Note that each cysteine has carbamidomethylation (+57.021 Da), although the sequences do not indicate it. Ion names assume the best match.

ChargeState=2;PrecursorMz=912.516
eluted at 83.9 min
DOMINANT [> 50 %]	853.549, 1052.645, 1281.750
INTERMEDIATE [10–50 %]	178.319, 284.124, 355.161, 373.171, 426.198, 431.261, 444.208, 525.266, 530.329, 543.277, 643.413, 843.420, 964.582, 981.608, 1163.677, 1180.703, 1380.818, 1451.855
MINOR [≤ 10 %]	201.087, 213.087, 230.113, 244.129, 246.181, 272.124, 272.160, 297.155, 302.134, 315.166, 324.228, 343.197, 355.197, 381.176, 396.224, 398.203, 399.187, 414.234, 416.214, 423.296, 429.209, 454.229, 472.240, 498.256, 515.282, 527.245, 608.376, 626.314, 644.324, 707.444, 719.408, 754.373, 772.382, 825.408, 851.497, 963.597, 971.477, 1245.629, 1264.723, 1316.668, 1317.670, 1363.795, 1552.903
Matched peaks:
int AE 201.087
int TQ 230.113
a3 244.129
y2 246.181
b3 272.124
int TAV 272.160
int AET-H2O 284.124
int AQP 297.155
int AET 302.134
int PIL 324.228
b4-H2O 355.161
b4 373.171
y4-NH3 414.234
a5 416.214
int PILV 423.296
b5-H2O 426.198
int TQAQ 429.209
y4 431.261
b5 444.208
a6 515.282
b6-H2O 525.266
y5 530.329
b6 543.277
int PILVNA 608.376
b7-H2O 626.314
y6 643.413
b7 644.324
b8-H2O 754.373
b8 772.382
b9-H2O 825.408
b9 843.420
y8 853.549
y9-NH3 964.582
b10 971.477
y9 981.608
y10 1052.645
y11-NH3 1163.677
y11 1180.703
y12-NH3 1264.723
y12 1281.750
y13-NH3 1363.795
y13 1380.818
y14 1451.855
y15 1552.903
Ranked matches:
#1 AAETAVTQAQPILVNAVK: 0.99
Mods: none
Monoisotopic mass: 1823.0153 Da
Explained intensity: 88%
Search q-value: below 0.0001
Order not shown by the fragments: A1-E3, P11-I12, N15-A16, V17-K18

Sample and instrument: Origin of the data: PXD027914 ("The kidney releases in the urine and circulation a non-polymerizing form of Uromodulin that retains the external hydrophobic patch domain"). The sample: organism: Homo sapiens; method: Orbitrap Fusion Lumos, trypsin digest, EThcD. The proteins had been digested by trypsin. Fragmentation: HCD.